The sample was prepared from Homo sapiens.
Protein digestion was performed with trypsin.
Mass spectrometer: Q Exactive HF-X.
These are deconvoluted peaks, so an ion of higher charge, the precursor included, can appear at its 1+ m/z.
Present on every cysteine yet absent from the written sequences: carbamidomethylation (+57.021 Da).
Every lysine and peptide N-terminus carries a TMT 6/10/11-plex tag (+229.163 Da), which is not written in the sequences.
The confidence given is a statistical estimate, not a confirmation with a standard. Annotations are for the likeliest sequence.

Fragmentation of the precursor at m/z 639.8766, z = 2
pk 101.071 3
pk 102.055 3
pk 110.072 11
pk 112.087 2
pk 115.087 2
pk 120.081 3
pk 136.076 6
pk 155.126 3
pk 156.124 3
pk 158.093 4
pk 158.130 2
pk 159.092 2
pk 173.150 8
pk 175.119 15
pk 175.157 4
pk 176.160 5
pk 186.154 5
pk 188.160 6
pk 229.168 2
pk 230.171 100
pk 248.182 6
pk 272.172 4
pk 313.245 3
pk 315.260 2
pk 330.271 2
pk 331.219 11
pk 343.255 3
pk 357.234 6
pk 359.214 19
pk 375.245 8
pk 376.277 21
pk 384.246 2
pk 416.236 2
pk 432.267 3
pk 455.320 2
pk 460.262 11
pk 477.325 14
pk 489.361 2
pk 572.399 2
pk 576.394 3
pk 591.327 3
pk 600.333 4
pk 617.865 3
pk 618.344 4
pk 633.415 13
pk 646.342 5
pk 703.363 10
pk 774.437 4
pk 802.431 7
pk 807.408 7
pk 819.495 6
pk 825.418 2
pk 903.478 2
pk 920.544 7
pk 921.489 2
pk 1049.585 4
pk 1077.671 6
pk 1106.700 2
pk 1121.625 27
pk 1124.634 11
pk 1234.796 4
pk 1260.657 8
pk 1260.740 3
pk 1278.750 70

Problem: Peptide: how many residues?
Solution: A total of 7 residues.

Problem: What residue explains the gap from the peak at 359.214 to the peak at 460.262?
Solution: The separation is 101.048, consistent with threonine (T) at residue mass 101.048.

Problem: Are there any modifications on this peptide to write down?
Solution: No, none to report.

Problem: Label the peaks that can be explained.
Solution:
376.277: y(1)
477.325: y(2)
576.394: y(3)
633.415: y(4)
819.495: y(5)
920.544: y(6)
359.214: b(1)
460.262: b(2)
646.342: b(3)
703.363: b(4)
802.431: b(5)
903.478: b(6)
331.219: a(1)
432.267: a(2)
618.344: a(3)
774.437: a(5)
1278.750: p
102.055: imm E
159.092: imm W
230.171: cleaved tag

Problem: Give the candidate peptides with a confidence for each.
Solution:
* ETWGVTK [0.99]

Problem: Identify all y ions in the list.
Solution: y1, y2, y3, y4, y5 and y6.

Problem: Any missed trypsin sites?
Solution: There are none.

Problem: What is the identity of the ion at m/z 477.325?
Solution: m/z: 477.325 | Ion: y(2) | Description: the last 2 residues (TK), charge 1+